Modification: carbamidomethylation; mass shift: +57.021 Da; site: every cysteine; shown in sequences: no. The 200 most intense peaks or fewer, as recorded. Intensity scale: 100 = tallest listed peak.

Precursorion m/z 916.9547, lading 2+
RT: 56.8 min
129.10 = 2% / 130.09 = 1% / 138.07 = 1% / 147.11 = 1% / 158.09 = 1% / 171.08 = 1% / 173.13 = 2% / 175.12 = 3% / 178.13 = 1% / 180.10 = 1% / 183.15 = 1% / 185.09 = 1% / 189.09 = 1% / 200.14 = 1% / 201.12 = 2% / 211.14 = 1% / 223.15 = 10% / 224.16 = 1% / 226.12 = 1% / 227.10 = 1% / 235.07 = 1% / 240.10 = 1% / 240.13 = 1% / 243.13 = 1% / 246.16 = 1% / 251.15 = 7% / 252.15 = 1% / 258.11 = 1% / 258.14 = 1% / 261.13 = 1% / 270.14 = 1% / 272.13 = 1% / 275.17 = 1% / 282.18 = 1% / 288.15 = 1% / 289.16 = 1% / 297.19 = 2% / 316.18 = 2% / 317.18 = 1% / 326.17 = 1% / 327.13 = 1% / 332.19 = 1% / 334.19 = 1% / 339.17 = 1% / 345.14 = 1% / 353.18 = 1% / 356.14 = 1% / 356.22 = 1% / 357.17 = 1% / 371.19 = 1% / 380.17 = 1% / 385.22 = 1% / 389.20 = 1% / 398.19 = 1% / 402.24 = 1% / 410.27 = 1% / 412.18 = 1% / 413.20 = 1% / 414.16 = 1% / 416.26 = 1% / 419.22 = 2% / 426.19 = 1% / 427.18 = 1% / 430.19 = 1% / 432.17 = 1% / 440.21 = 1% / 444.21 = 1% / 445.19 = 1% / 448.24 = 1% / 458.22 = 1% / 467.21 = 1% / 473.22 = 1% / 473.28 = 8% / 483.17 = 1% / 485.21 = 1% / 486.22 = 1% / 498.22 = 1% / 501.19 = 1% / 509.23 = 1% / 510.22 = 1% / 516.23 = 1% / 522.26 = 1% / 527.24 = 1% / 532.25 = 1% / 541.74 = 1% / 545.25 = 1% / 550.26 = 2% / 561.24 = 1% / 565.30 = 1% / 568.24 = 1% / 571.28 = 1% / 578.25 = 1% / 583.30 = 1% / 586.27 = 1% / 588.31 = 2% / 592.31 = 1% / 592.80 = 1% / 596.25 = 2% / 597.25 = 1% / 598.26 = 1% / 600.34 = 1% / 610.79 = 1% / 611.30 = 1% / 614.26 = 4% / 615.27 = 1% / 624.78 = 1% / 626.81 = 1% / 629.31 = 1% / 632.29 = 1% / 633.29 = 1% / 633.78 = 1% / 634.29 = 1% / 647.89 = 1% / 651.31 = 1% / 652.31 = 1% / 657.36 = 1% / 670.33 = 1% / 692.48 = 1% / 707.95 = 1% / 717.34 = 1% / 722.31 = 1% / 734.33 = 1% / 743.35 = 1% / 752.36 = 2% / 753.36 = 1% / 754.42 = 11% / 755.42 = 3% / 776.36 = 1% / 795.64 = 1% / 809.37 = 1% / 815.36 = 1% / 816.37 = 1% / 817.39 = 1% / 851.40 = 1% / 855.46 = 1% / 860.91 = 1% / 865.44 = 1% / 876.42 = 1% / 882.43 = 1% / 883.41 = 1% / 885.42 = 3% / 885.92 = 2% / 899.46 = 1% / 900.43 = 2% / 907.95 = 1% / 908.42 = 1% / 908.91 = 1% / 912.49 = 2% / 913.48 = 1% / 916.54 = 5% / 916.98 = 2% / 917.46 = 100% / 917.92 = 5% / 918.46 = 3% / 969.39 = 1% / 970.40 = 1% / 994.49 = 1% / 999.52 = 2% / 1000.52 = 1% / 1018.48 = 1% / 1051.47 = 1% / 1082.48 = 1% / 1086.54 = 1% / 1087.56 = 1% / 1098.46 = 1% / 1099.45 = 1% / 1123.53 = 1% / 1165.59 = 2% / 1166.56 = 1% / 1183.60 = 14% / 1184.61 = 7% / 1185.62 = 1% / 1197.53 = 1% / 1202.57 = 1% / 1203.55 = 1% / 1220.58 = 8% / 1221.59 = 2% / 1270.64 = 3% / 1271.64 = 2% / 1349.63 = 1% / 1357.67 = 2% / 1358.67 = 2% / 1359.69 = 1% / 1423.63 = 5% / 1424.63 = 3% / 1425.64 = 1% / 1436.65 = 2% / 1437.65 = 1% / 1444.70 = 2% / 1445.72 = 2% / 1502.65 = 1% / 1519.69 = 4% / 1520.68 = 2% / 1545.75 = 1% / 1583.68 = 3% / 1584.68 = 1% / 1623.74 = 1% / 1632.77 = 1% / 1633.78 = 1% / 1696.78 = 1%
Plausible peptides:
- SLSTSSSPSSGTPGPSGLAR (confidence 0.99)
PTMs: none
Explained intensity: 24%
Bonds covered: 15 of 19
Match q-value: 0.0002
From protein: Myocardin-related transcription factor A (Mrtfa, Q8K4J6)
Protein positions: 349-368
Precursor neutral mass: 1831.895 Da
Order not fixed by the main ion series: S1-L2, G11-T12, P15-S16, G17-L18
Identified fragments: 1183.60 is y13; 754.42 is y8; 1184.61 is y13 isotope; 1270.64 is y14; 755.42 is y8 isotope; 175.12 is y1; 1357.67 is y15; 912.49 is y10; 173.13 is a2; 999.52 is y11; 1358.67 is y15 isotope; 201.12 is b2; 1444.70 is y16; 1445.72 is y16 isotope; 1271.64 is y14 isotope; 1165.59 is y13-H2O; 1086.54 is y12; 1185.62 is y13 2nd isotope; 592.31 is y13(2+); 371.19 is b4-H2O; 600.34 is y6; 458.22 is b5-H2O; 288.15 is b3; 1632.77 is y18; 270.14 is b3-H2O; 1633.78 is y18 isotope; 527.24 is internal-PSSGTP; 258.14 is internal-SGL; 657.36 is y7; 430.19 is internal-PSSGT; 240.13 is internal-SGL-H2O; 246.16 is y2; 632.29 is b7-H2O; 353.18 is internal-TPGP; 670.33 is y15-H2O(2+); 289.16 is b3 isotope; 339.17 is internal-PGPS; 913.48 is y10 isotope; 583.30 is y13-H2O(2+); 633.29 is b7-H2O isotope; 158.09 is y1-NH3; 1000.52 is y11 isotope; 416.26 is y4; 389.20 is b4; 1545.75 is y17; 907.95 is precursor-H2O(2+); 626.81 is y14-H2O(2+); 545.25 is b6-H2O; 448.24 is y10-NH3(2+)
Probable co-eluting peptide: HIM[+15.9949]SEPEEITTMSGQK, 2+, precursor 917.42. Ions: 147.11 is y1; 251.15 is b2; 275.17 is y2; 332.19 is y3; 398.19 is b3; 419.22 is y4; 550.26 is y5; 614.26 is b5; 752.36 is y7; 865.44 is y8; 969.39 is b8; 994.49 is y9; 1082.48 is b9; 1123.53 is y10; 1220.58 is y11; 1349.63 is y12; 1436.65 is y13; 1502.65 is b13; 1583.68 is y14; 1696.78 is y15

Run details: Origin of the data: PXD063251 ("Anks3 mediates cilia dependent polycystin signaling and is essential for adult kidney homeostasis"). Source species: Mus musculus. Experimental condition: strain: Pkd1 flox/flox; Pax8rtTA; TetOCre; material: primary kidney cell culture; extract: anti-Anks3 immunoprecipitate, 75 kDa gel band. Digested with trypsin. Source instrument: Q Exactive Plus.